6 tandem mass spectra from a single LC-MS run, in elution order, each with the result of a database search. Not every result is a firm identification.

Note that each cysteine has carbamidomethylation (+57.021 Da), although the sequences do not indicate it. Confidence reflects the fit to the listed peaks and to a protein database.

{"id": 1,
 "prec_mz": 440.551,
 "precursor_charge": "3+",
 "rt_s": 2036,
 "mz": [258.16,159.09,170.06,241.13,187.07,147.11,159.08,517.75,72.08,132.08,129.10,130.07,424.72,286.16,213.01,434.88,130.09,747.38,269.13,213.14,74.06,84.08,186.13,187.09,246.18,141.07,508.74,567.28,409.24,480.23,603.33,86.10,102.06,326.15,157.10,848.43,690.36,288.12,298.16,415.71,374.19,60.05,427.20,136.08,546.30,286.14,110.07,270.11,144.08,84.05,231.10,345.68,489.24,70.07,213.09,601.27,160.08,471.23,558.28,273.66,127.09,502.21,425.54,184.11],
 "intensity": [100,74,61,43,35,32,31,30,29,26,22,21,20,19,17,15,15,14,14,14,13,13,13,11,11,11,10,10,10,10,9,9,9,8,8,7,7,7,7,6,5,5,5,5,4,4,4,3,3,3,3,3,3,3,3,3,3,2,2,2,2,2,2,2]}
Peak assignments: a_2 at 258.16, imm. W at 159.09, int(GE) at 187.07, y_1 at 147.11, int(TG) at 159.08, y_10++ at 517.75, imm. V at 72.08, y_1-H2O at 129.10, y_8++ at 424.72, b_2 at 286.16, parent-NH3+++ at 434.88, y_1-NH3 at 130.09, y_7 at 747.38, y_1++ at 74.06, imm. K-NH3 at 84.08, y_2 at 246.18, int(TG-H2O) at 141.07, y_10-H2O++ at 508.74, y_11++ at 567.28, y_3 at 409.24, y_9-H2O++ at 480.23, y_5 at 603.33, imm. E at 102.06, int(VG) at 157.10, y_8 at 848.43, y_6 at 690.36, int(GET) at 288.12, y_8-H2O++ at 415.71, y_7++ at 374.19, imm. S at 60.05, imm. Y at 136.08, y_4 at 546.30, int(VGE) at 286.14, imm. H at 110.07, int(GET-H2O) at 270.11, imm. E-H2O at 84.05, int(ET) at 231.10, y_6++ at 345.68, y_9++ at 489.24, int(ET-H2O) at 213.09, y_11-H2O++ at 558.28, y_4++ at 273.66
Top hit: WVGETGSGHYVK
Estimated confidence: confident, 99%
Molecular formula: C60H86N16O18 | Calculated monoisotopic mass: 1318.6306 Da | Specificity: one end was not made by the enzyme

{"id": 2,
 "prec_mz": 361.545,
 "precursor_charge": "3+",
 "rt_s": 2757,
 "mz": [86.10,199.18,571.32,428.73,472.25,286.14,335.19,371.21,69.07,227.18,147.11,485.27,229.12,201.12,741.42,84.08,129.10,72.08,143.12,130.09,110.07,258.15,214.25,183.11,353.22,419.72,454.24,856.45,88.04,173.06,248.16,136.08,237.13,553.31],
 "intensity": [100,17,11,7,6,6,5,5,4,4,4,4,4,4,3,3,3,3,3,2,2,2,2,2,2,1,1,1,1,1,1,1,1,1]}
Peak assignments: imm. L/I at 86.10, a_2 at 199.18, y_5 at 571.32, y_8++ at 428.73, y_4 at 472.25, int(LN[Deamidated]G) at 286.14, y_3 at 335.19, y_7++ at 371.21, b_2 at 227.18, y_1 at 147.11, y_9++ at 485.27, int(LN[Deamidated]) at 229.12, int(LN[Deamidated]-CO) at 201.12, y_7 at 741.42, imm. K-NH3 at 84.08, y_1-H2O at 129.10, imm. V at 72.08, y_1-NH3 at 130.09, imm. H at 110.07, y_8-H2O++ at 419.72, y_4-H2O at 454.24, y_8 at 856.45, int(N[Deamidated]G) at 173.06, y_2 at 248.16, int(VH) at 237.13, y_5-H2O at 553.31
Top hit: ILN[Deamidated]GIVHSTK
Estimated confidence: confident, 99%
Molecular formula: C48H83N13O15 | Calculated monoisotopic mass: 1081.6132 Da

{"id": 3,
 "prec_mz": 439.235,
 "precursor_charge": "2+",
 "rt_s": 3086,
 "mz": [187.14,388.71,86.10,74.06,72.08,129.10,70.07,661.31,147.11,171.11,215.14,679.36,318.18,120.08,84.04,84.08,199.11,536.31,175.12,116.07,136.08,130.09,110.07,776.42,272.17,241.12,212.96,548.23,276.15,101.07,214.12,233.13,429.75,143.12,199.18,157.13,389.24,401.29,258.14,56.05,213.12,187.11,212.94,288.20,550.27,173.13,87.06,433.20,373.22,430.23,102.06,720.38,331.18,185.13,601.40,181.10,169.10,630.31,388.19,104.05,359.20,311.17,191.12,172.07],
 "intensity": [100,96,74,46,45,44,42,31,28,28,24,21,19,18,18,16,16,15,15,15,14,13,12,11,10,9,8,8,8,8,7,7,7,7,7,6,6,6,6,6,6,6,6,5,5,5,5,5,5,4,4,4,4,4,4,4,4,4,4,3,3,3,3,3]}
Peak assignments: y_6++ at 388.71, imm. L/I at 86.10, a_1 at 74.06, y_1-H2O at 129.10, imm. P at 70.07, y_1 at 147.11, a_2 at 171.11, y_5 at 679.36, imm. F at 120.08, imm. E-H2O at 84.04, imm. K-NH3 at 84.08, b_2 at 199.11, y_4 at 536.31, y_1-NH3 at 130.09, y_6 at 776.42, int(PE[Methyl]) at 241.12, y_2 at 276.15, y_3 at 389.24, y_2-H2O at 258.14, int(PE[Methyl]-CO) at 213.12, parent-H2O++ at 430.23, imm. E at 102.06, y_5-H2O++ at 331.18, b_2-H2O at 181.10, int(PE[Methyl]FLE) at 630.31, int(PE[Methyl]F) at 388.19
Top hit: TPE[Methyl]FLEK
Estimated confidence: fairly confident, 90%
Molecular formula: C41H64N8O13 | Calculated monoisotopic mass: 876.4593 Da

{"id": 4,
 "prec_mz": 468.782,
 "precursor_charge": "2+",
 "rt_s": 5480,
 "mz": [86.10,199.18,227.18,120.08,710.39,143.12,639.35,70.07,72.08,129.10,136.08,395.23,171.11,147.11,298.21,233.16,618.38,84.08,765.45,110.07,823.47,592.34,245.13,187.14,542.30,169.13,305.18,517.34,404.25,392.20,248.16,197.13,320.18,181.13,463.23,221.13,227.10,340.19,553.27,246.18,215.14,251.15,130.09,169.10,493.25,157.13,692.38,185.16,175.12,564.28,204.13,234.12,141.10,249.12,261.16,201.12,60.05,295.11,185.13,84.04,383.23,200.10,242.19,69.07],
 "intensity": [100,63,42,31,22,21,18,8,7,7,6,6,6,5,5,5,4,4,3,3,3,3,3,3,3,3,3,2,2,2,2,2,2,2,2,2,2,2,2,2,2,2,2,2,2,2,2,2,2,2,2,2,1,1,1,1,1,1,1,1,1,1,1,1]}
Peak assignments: imm. L/I at 86.10, a_2 at 199.18, b_2 at 227.18, imm. F at 120.08, y_6 at 710.39, y_5 at 639.35, imm. P at 70.07, y_1-H2O at 129.10, y_3 at 395.23, y_1 at 147.11, b_3 at 298.21, imm. K-NH3 at 84.08, y_7 at 823.47, int(PF) at 245.13, y_4 at 542.30, int(PFF) at 392.20, y_2 at 248.16, y_5++ at 320.18, int(APFF) at 463.23, int(FT-CO) at 221.13, y_1-NH3 at 130.09, int(AP) at 169.10, int(PFFT) at 493.25, int(LA-CO) at 157.13, y_6-H2O at 692.38, int(AP-CO) at 141.10, int(FT) at 249.12, int(LA) at 185.13
Top hit: LLAPFFTK
Estimated confidence: confident, 99%
Molecular formula: C48H73N9O10 | Calculated monoisotopic mass: 935.5480 Da | Specificity: one end was not made by the enzyme

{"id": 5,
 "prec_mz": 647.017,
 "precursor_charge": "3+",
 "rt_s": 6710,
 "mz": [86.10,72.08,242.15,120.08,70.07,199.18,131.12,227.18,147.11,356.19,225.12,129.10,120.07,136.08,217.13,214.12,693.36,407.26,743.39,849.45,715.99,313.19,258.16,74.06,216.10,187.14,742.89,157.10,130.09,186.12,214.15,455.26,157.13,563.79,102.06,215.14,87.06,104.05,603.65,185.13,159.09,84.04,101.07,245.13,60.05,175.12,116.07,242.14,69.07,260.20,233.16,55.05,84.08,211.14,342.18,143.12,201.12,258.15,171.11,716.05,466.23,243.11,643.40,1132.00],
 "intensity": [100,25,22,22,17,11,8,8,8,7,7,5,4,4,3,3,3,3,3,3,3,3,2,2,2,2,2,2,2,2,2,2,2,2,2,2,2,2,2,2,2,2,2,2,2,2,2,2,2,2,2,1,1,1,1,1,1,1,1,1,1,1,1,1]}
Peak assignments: imm. L/I at 86.10, imm. V at 72.08, b_2 at 242.15, imm. F at 120.08, y_1 at 147.11, b_3 at 356.19, b_2-NH3 at 225.12, y_1-H2O at 129.10, imm. Y at 136.08, int(NV) at 214.12, y_12++ at 693.36, y_3 at 407.26, y_13++ isotope at 743.39, y_15++ at 849.45, int(NVV) at 313.19, y_1++ at 74.06, y_13++ at 742.89, int(VG) at 157.10, y_1-NH3 at 130.09, int(NV-CO) at 186.12, a_2 at 214.15, b_4 at 455.26, imm. N at 87.06, imm. M at 104.05, imm. Q-NH3 at 84.04, imm. Q at 101.07, y_2 at 260.20, imm. K-NH3 at 84.08, int(QNV) at 342.18, int(QN) at 243.11
Top hit: IQNVVYMVGE[Methyl]KAADFIK
Estimated confidence: doubtful, 30%
Next best: something unlisted - leaning, 70%

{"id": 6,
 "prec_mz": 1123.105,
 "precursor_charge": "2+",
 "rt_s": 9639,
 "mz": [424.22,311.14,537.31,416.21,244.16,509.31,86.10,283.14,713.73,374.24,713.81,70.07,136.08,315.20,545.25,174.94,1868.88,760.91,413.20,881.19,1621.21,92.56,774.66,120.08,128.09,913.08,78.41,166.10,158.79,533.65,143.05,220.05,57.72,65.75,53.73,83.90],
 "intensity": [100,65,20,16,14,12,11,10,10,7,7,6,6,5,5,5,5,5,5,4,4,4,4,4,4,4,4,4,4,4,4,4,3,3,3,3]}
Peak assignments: b_3 at 424.22, b_2 at 311.14, b_4 at 537.31, y_2 at 244.16, a_4 at 509.31, imm. L/I at 86.10, a_2 at 283.14, int(FIL) at 374.24, imm. P at 70.07, imm. Y at 136.08, y_3 at 315.20, y_5 at 545.25, y_4-NH3 at 413.20, imm. F at 120.08
Top hit: YFILPDSLPLDTLLVDDAPK
Estimated confidence: fairly confident, 85%
Next best: something unlisted - doubtful, 15%
Molecular formula: C106H165N21O32 | Calculated monoisotopic mass: 2244.1930 Da

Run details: Organism: Cryptococcus neoformans VNI. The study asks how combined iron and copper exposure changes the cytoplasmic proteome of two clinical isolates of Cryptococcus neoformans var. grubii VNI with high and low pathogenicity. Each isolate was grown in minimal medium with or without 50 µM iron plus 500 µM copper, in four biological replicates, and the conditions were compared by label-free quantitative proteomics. Cells were broken by bead beating in lysis buffer and the cytoplasmic extract was cleaned on a concentrator gel. Proteins were reduced, alkylated and digested in-gel with trypsin. Label-free nanoLC-MS/MS was run on an EASY-nLC1000 with a Q Exactive HF. Sample details: strain: clinical isolate 2807 (VNI); material: cytoplasmic protein extract of yeast cells; medium: minimal medium. Digestion was done with trypsin. Spectrometer: Q Exactive HF.